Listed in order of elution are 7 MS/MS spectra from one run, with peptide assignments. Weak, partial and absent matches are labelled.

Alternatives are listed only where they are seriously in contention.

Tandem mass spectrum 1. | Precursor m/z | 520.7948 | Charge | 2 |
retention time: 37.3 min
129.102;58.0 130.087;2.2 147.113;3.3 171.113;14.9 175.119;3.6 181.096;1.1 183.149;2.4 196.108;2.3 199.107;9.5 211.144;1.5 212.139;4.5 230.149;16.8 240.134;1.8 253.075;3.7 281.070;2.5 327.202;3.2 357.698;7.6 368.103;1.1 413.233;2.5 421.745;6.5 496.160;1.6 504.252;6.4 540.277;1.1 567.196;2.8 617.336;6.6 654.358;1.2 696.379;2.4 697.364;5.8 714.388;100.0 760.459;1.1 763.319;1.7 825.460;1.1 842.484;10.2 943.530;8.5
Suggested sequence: PTKPLSNQR
Estimated probability: 0.99
Lower-ranked matches: none
Modifications: none; Calculated mass: 1039.5774 Da; Matched intensity: 72%; Bond coverage: 6 of 8; Observed mass: 1039.575 Da
What each peak is: 714.388 y6 | 230.149 internal-TK | 171.113 a2 | 842.484 y7 | 199.107 b2 | 943.530 y8 | 357.698 y6++ | 617.336 y5 | 421.745 y7++ | 504.252 y4 | 697.364 y6-NH3 | 212.139 internal-TK-H2O | 175.119 y1 | 327.202 b3 | 413.233 y7-NH3++ | 183.149 internal-PL-CO | 696.379 y6-H2O | 211.144 internal-PL | 540.277 internal-PLSNQ | 181.096 b2-H2O | 825.460 y7-NH3

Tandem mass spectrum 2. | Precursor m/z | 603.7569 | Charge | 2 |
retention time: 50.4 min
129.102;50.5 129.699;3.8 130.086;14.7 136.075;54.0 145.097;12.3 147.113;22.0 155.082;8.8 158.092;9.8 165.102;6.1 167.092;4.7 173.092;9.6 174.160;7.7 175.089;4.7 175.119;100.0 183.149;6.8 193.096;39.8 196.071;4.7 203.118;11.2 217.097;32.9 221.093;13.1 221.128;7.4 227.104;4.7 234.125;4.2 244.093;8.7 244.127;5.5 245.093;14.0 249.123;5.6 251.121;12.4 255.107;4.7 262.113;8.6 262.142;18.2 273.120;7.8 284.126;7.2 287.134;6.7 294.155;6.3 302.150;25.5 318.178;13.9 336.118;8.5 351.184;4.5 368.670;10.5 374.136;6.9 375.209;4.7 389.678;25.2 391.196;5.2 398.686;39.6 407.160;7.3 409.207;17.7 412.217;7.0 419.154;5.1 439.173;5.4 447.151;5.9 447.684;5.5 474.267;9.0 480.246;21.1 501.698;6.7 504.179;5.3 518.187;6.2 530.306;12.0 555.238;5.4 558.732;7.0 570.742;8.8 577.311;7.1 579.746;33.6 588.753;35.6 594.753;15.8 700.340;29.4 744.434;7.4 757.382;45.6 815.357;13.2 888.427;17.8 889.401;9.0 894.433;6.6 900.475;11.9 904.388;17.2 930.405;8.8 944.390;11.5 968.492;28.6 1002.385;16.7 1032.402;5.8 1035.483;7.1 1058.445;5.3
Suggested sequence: FNEDGYAFDK picked at isotope +1
Estimated probability: 0.90
Lower-ranked matches: none
Modifications: none; Calculated mass: 1204.5037 Da; Matched intensity: 28%; Bond coverage: 7 of 9; Observed mass: 1205.499 Da (M+1 peak)
What each peak is: 136.075 immonium Y | 129.102 y1-H2O | 700.340 y6 | 147.113 y1 | 480.246 y4 | 262.142 y2 | 409.207 y3 | 594.753 precursor-NH3++ | 130.086 y1-NH3 | 245.093 b2-NH3 | 815.357 y7 | 944.390 b8 | 336.118 internal-DGY | 407.160 internal-DGYA | 374.136 b3-NH3 | 244.127 y2-H2O | 1058.445 y9 | 391.196 y3-H2O | 234.125 a2

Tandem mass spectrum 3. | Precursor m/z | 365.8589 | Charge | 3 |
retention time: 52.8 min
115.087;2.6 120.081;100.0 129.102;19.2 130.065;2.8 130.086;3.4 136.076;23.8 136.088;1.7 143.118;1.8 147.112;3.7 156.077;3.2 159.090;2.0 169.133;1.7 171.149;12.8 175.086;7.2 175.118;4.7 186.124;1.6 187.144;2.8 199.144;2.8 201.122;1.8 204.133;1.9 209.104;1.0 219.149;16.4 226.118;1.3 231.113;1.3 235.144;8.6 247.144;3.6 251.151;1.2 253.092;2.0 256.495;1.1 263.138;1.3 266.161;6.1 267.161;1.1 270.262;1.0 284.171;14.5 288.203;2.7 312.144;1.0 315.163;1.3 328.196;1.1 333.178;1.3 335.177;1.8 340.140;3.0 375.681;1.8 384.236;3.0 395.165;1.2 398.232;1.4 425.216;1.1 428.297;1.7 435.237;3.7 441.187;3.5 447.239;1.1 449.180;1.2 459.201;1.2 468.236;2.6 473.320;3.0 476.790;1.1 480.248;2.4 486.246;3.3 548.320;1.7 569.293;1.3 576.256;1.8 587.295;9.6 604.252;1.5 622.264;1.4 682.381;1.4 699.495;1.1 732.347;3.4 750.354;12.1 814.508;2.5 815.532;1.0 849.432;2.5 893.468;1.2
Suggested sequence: FVVYTW(+15.99)HK
Estimated probability: 0.75
Lower-ranked matches: none
Observed mass: 1094.555 Da
What each peak is: 120.081 immonium F | 136.076 immonium Y | 129.102 y1-H2O | 219.149 a2 | 284.171 y2 | 171.149 internal-VV-CO | 750.354 y5 | 587.295 y4 | 235.144 internal-VY-CO | 266.161 y2-H2O | 147.112 y1 | 247.144 b2 | 441.187 internal-TW(+15.99)H | 130.086 y1-NH3 | 732.347 y5-H2O | 486.246 y3 | 340.140 internal-W(+15.99)H | 199.144 internal-VV | 468.236 y3-H2O | 849.432 y6 | 159.090 immonium W | 375.681 y5++ | 604.252 internal-YTW(+15.99)H | 263.138 internal-VY | 425.216 y6++ | 312.144 internal-W(+15.99)H-CO

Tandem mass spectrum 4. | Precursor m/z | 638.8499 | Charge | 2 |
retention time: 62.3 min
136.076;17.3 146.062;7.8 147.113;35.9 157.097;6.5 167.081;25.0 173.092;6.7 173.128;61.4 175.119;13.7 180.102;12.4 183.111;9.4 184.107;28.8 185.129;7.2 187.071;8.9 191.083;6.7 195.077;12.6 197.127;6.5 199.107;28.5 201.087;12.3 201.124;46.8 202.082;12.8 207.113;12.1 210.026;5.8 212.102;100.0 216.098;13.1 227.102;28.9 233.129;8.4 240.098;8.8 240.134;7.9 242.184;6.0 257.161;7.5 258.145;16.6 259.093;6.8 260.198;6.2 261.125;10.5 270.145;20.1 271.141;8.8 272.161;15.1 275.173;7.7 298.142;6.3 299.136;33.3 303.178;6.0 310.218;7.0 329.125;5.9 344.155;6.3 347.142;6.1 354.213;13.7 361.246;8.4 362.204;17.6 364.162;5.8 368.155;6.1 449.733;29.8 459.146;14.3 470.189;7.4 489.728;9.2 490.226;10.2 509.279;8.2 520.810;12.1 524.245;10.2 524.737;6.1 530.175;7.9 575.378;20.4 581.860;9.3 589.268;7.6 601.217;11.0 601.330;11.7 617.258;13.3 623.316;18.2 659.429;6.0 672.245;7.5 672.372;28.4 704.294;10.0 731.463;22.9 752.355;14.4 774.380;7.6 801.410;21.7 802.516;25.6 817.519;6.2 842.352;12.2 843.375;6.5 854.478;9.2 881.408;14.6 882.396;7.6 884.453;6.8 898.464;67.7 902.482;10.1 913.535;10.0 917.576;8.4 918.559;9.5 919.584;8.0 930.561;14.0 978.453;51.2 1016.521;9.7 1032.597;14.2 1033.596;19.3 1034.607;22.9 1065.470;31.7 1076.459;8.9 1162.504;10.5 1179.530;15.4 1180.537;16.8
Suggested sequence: MSQQAGVTLTLK
Estimated probability: 0.90
Lower-ranked matches: none
Modifications: none; Calculated mass: 1275.6857 Da; Matched intensity: 11%; Bond coverage: 7 of 11; Observed mass: 1275.685 Da
What each peak is: 147.113 y1 | 802.516 y8 | 731.463 y7 | 575.378 y5 | 930.561 y9 | 520.810 y10-H2O++ | 913.535 y9-NH3 | 361.246 y3 | 191.083 a2 | 260.198 y2 | 347.142 b3 | 329.125 b3-H2O

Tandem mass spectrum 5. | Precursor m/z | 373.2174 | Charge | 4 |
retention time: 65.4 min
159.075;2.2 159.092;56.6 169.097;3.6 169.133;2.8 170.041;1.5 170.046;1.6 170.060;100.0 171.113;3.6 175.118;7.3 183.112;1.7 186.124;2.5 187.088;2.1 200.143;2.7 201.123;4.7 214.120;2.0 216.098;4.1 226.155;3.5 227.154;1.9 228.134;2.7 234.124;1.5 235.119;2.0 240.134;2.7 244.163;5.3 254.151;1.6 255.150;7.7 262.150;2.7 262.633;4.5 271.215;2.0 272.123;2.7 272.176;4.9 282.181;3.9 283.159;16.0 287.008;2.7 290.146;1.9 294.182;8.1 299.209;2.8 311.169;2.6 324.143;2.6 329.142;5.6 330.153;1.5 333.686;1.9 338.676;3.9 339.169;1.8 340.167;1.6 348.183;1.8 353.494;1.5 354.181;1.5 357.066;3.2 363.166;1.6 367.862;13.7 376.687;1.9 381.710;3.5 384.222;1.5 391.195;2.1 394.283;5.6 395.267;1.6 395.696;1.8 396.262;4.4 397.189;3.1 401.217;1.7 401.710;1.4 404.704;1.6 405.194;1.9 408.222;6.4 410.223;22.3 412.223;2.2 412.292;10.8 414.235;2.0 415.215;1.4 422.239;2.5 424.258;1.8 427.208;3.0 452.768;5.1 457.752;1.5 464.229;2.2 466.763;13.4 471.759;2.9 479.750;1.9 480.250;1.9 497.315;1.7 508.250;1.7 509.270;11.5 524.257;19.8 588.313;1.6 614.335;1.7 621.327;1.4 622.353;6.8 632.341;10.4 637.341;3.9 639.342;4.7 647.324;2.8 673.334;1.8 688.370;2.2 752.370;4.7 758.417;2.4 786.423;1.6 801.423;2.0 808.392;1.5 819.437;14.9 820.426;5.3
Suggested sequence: K(+57.02)LILGGVDIPHDR
Estimated probability: 0.25
Lower-ranked matches: (+57.02)-KLILGGVDIPHDR (prob. 0.15)
The doubt is over which residue is modified.
Observed mass: 1488.840 Da
What each peak is (first sequence): 524.257 y4 | 412.292 b3 | 175.118 y1 | 394.283 b3-H2O | 752.370 y6 | 262.633 y4++ | 637.341 y5 | 282.181 b2-NH3 | 427.208 y3 | 299.209 b2 | 271.215 a2 | 290.146 y2 | 376.687 y6++ | 395.267 b3-NH3

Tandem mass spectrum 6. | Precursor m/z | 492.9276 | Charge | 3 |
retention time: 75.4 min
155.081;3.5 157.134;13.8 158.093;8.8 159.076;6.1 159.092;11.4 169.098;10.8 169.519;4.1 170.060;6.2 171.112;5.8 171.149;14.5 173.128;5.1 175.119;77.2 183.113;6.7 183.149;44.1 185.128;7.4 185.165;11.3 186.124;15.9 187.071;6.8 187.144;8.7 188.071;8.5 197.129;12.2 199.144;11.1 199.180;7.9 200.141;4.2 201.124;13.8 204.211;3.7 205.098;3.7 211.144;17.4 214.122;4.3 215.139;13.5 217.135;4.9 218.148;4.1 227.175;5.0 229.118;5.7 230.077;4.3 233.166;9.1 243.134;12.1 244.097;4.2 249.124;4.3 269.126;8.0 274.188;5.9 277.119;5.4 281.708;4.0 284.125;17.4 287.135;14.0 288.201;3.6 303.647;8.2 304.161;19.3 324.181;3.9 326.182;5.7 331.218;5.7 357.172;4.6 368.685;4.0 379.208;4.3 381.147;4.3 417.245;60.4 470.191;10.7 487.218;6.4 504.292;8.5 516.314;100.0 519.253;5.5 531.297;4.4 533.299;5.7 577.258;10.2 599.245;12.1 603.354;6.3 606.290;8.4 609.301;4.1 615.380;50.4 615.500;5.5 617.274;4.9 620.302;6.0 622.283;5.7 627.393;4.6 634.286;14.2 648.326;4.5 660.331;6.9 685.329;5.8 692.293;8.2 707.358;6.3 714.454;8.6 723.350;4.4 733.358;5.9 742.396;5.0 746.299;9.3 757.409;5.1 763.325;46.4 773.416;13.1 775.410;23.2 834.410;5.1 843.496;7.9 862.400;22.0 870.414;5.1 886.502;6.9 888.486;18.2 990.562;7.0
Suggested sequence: ADDK(+57.02)FEVVVLER
Estimated probability: 0.50
Lower-ranked matches: (+57.02)-ADDKFEVVVLER (prob. 0.20)
The doubt is over which residue is modified.
Observed mass: 1475.761 Da
What each peak is (first sequence): 516.314 y4 | 175.119 y1 | 417.245 y3 | 615.380 y5 | 763.325 b6 | 862.400 b7 | 304.161 y2 | 171.149 internal-VV-CO | 634.286 b5 | 287.135 y2-NH3 | 201.124 internal-EV-CO | 215.139 internal-LE-CO | 243.134 internal-LE | 199.144 internal-VV | 470.191 b4-NH3 | 577.258 internal-DK(+57.02)FE | 746.299 b6-NH3 | 158.093 y1-NH3 | 714.454 y6 | 606.290 a5 | 843.496 y7 | 990.562 y8 | 187.071 b2 | 487.218 b4 | 159.076 a2 | 229.118 internal-EV | 277.119 internal-FE | 249.124 internal-FE-CO

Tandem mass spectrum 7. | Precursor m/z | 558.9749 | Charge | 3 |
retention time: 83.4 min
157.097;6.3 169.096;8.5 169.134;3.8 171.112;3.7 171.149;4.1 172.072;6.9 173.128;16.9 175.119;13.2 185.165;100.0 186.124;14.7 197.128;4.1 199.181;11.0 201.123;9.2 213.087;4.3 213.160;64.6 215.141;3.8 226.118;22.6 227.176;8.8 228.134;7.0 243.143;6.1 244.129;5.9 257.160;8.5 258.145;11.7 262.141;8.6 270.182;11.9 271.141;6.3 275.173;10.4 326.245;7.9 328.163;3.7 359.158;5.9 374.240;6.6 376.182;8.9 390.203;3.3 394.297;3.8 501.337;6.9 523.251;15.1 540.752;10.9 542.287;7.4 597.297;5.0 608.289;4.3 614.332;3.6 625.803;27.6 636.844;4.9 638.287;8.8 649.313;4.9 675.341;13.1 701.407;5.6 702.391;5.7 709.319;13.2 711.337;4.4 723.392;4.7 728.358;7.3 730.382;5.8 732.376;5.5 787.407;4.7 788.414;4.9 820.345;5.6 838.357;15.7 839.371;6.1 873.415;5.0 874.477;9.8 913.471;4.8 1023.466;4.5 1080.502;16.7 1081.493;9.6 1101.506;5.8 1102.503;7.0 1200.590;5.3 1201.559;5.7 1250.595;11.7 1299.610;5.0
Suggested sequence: VLLVGLGK(+57.02)EADFNDK
Estimated probability: 0.90
Lower-ranked matches: none
Modifications: carbamidomethylation on K8; Calculated mass: 1673.8988 Da; Matched intensity: 57%; Bond coverage: 13 of 14; Observed mass: 1673.903 Da
What each peak is: 185.165 a2 | 213.160 b2 | 625.803 y11++ | 1080.502 y9 | 838.357 y7 | 523.251 y4 | 709.319 y6 | 675.341 y12++ | 270.182 internal-LVG | 1250.595 y11 | 199.181 internal-LL-CO | 540.752 y9++ | 376.182 y3 | 227.176 internal-LL | 638.287 y5 | 262.141 y2 | 326.245 b3 | 228.134 internal-GLG | 157.097 internal-VG | 243.143 internal-GK(+57.02) | 244.129 y2-H2O | 359.158 y3-NH3 | 820.345 y7-H2O | 597.297 y10++ | 788.414 y14++ | 1023.466 y8 | 171.112 internal-GL

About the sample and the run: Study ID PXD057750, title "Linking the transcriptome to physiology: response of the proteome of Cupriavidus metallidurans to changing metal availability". Organism(s): Cupriavidus metallidurans CH34. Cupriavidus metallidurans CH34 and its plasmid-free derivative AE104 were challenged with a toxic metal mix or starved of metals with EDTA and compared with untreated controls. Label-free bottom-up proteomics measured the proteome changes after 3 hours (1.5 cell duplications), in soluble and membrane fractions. The protein sample was treated with trypsin for digestion. Instrument: Orbitrap Exploris 480, HCD.